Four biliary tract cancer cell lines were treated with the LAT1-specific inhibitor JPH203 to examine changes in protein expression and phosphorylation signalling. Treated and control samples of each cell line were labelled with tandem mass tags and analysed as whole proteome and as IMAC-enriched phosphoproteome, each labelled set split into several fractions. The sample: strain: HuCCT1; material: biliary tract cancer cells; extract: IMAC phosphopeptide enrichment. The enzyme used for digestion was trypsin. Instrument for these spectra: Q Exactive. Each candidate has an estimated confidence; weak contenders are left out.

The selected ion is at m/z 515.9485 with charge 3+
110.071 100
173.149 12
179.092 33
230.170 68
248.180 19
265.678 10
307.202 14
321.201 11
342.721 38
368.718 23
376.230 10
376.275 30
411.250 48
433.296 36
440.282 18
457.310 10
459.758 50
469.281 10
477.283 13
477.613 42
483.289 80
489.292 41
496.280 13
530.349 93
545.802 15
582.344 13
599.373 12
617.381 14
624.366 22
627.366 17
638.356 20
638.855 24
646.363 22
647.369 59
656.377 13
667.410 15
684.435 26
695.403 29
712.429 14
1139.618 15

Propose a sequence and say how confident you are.
#1 (+229.16)-ARPSAHS(+79.97)PGK(+229.16) (prob. 99%)

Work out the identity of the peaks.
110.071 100 immonium H
173.149 12 unknown
179.092 33 unknown
230.170 68 intact tag
248.180 19 unknown
265.678 10 y3++
307.202 14 unknown
321.201 11 b4++
342.721 38 unknown
368.718 23 y5-H3PO4++
376.230 10 unknown
376.275 30 y1+
411.250 48 unknown
433.296 36 y2+
440.282 18 b2-NH3+
457.310 10 b2+
459.758 50 b7-H3PO4++
469.281 10 unknown
477.283 13 unknown
477.613 42 unknown
483.289 80 p-H3PO4+++
489.292 41 unknown
496.280 13 y8-H3PO4++
530.349 93 y3+
545.802 15 unknown
582.344 13 unknown
599.373 12 y4-H3PO4+
617.381 14 unknown
624.366 22 b4-NH3+
627.366 17 unknown
638.356 20 unknown
638.855 24 unknown
646.363 22 unknown
647.369 59 unknown
656.377 13 unknown
667.410 15 unknown
684.435 26 a5+
695.403 29 b5-NH3+
712.429 14 b5+
1139.618 15 unknown

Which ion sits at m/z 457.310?
The annotation at m/z 457.310 is b2+, which stands for the first 2 residues (AR), charge 1+.

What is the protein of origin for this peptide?
Trinucleotide repeat-containing gene 18 protein (TNRC18, O15417), residues 2710 to 2719.